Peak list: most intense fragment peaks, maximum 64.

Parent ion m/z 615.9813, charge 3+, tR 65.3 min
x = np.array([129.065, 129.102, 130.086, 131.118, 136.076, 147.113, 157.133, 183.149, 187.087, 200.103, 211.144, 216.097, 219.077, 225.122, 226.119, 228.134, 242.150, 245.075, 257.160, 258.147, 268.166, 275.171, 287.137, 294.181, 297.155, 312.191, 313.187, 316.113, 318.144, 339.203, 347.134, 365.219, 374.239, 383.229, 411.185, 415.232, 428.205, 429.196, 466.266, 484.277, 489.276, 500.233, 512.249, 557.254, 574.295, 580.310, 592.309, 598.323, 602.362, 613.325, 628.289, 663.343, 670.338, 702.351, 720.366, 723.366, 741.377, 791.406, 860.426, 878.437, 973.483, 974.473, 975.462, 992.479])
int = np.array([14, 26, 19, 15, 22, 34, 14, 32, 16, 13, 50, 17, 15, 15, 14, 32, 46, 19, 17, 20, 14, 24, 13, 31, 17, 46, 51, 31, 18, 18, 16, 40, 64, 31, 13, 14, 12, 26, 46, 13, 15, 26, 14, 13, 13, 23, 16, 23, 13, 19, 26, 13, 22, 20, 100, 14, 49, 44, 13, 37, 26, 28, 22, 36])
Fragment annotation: 147.11: y_1 +K, 275.17: y_2 +Q, 374.24: y_3 +V, 592.31: y_4 +W[+31.9898], 663.34: y_5 +A, 720.37: y_6 +G, 791.41: y_7 +A, 878.44: y_8 +S, 992.48: y_9 +N, 242.15: b_2 +IQ, 313.19: b_3 +A, 670.34: b_6 +LDE, 741.38: b_7 +A, 129.10: y_1-H2O, 130.09: y_1-NH3, 257.16: y_2-H2O, 258.15: y_2-NH3, 574.30: y_4-H2O, 860.43: y_8-H2O, 974.47: y_9-H2O, 225.12: b_2-NH3, 723.37: b_7-H2O, 129.07: internal AG, 200.10: internal QA, 216.10: internal SAG, 228.13: internal LN, 245.08: internal DE, 287.14: internal SAGA, 316.11: internal DEA, 318.14: internal W[+31.9898]V, 347.13: internal GAW[+31.9898], 429.20: internal ALDE
Putative peptide: IQALDEALNSAGAW[+31.9898]VQK
Confidence: strong, 90%
PTMs: dioxidation on W14; Formula: C80H128N22O28; Mass error: -2.6 ppm; Share of listed intensity explained: 56%; Bond coverage: 13 of 16; Organism: Segatella baroniae; Measured neutral mass: 1844.922 Da

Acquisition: Biological source: Segatella baroniae B14. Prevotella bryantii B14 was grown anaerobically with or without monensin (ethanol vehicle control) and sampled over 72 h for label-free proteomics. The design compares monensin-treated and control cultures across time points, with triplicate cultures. Sample details: strain: B14; material: cells; medium: M2-B. Proteolytic enzyme: trypsin. The measurements used Q Exactive HF as the mass spectrometer and HCD for fragmentation.